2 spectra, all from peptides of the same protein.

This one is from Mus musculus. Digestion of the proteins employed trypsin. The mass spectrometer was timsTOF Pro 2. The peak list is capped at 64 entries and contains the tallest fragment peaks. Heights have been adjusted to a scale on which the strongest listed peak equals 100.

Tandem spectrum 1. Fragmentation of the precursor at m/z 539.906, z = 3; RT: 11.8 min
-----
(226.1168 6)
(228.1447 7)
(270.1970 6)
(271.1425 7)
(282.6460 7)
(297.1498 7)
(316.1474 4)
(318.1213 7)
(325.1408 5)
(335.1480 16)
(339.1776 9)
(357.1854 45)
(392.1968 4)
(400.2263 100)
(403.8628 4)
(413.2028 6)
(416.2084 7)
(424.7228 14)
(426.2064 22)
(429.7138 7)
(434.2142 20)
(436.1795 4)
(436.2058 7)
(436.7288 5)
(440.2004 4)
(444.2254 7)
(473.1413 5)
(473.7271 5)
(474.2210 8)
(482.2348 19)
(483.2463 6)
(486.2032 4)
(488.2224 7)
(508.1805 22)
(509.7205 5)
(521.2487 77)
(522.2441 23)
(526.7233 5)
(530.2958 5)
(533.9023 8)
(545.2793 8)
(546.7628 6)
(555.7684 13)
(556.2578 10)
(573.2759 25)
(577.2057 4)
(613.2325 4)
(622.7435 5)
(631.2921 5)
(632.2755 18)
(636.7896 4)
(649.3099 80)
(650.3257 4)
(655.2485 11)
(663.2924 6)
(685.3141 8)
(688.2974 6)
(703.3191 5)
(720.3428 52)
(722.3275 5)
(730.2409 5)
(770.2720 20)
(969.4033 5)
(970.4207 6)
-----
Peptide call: RAEC[+47.9847]FDKAQSVC[+57.0215]R (fairly high, 90%)
Fragment annotation:
-----
(226.1168 6) = ?
(228.1447 7) = b2
(270.1970 6) = ?
(271.1425 7) = ?
(282.6460 7) = ?
(297.1498 7) = ?
(316.1474 4) = y5-H2O(2+)
(318.1213 7) = y2-NH3
(325.1408 5) = ?
(335.1480 16) = y2
(339.1776 9) = b3-H2O
(357.1854 45) = b3
(392.1968 4) = ?
(400.2263 100) = ?
(403.8628 4) = ?
(413.2028 6) = ?
(416.2084 7) = y7-NH3(2+)
(424.7228 14) = y7(2+)
(426.2064 22) = ?
(429.7138 7) = ?
(434.2142 20) = y3
(436.1795 4) = ?
(436.2058 7) = ?
(436.7288 5) = ?
(440.2004 4) = ?
(444.2254 7) = ?
(473.1413 5) = ?
(473.7271 5) = y8-NH3(2+)
(474.2210 8) = ?
(482.2348 19) = y8(2+)
(483.2463 6) = ?
(486.2032 4) = ?
(488.2224 7) = ?
(508.1805 22) = b4
(509.7205 5) = ?
(521.2487 77) = y4
(522.2441 23) = ?
(526.7233 5) = ?
(530.2958 5) = ?
(533.9023 8) = p-H2O(3+)
(545.2793 8) = ?
(546.7628 6) = y9-H2O(2+)
(555.7684 13) = y9(2+)
(556.2578 10) = ?
(573.2759 25) = ?
(577.2057 4) = ?
(613.2325 4) = ?
(622.7435 5) = ?
(631.2921 5) = y5-H2O
(632.2755 18) = y5-NH3
(636.7896 4) = ?
(649.3099 80) = y5
(650.3257 4) = ?
(655.2485 11) = b5
(663.2924 6) = ?
(685.3141 8) = ?
(688.2974 6) = ?
(703.3191 5) = y6-NH3
(720.3428 52) = y6
(722.3275 5) = ?
(730.2409 5) = ?
(770.2720 20) = b6
(969.4033 5) = b8
(970.4207 6) = ?
-----

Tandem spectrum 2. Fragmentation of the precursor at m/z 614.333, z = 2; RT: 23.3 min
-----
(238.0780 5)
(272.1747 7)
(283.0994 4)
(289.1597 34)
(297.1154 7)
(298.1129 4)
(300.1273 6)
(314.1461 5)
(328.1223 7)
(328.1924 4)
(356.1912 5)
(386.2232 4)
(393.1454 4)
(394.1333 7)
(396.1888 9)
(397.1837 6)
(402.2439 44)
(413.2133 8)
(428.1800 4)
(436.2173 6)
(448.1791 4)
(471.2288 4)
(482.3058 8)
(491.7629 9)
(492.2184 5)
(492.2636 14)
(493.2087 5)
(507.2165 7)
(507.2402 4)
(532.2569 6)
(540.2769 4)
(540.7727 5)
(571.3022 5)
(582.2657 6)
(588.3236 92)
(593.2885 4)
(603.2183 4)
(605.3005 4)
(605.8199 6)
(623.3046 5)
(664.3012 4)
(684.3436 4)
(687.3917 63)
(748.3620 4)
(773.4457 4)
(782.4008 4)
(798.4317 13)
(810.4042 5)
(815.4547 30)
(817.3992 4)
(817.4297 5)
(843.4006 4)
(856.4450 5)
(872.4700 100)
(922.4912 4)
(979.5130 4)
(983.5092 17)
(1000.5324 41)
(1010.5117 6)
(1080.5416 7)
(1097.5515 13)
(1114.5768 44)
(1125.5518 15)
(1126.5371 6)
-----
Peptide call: INQGQVWIGGR (high, 99%)
Fragment annotation:
-----
(238.0780 5) = ?
(272.1747 7) = ?
(283.0994 4) = ?
(289.1597 34) = y3
(297.1154 7) = ?
(298.1129 4) = ?
(300.1273 6) = int(NQG)
(314.1461 5) = int(QGQ)
(328.1223 7) = ?
(328.1924 4) = a3
(356.1912 5) = b3
(386.2232 4) = ?
(393.1454 4) = ?
(394.1333 7) = ?
(396.1888 9) = b4-NH3
(397.1837 6) = ?
(402.2439 44) = y4
(413.2133 8) = b4
(428.1800 4) = ?
(436.2173 6) = ?
(448.1791 4) = ?
(471.2288 4) = ?
(482.3058 8) = ?
(491.7629 9) = ?
(492.2184 5) = ?
(492.2636 14) = ?
(493.2087 5) = ?
(507.2165 7) = ?
(507.2402 4) = ?
(532.2569 6) = ?
(540.2769 4) = ?
(540.7727 5) = ?
(571.3022 5) = y5-NH3
(582.2657 6) = ?
(588.3236 92) = y5
(593.2885 4) = ?
(603.2183 4) = ?
(605.3005 4) = ?
(605.8199 6) = p-NH3(2+)
(623.3046 5) = b6-NH3
(664.3012 4) = ?
(684.3436 4) = ?
(687.3917 63) = y6
(748.3620 4) = ?
(773.4457 4) = ?
(782.4008 4) = ?
(798.4317 13) = y7-NH3
(810.4042 5) = ?
(815.4547 30) = y7
(817.3992 4) = ?
(817.4297 5) = ?
(843.4006 4) = ?
(856.4450 5) = ?
(872.4700 100) = y8
(922.4912 4) = ?
(979.5130 4) = ?
(983.5092 17) = y9-NH3
(1000.5324 41) = y9
(1010.5117 6) = ?
(1080.5416 7) = ?
(1097.5515 13) = y10-NH3
(1114.5768 44) = y10
(1125.5518 15) = ?
(1126.5371 6) = ?
-----

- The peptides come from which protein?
  Bone marrow proteoglycan (Prg2, Q61878).

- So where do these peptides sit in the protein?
  RAECFDKAQSVCR (115-127), INQGQVWIGGR (153-163).

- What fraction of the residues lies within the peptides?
  24 out of 223 residues (11%).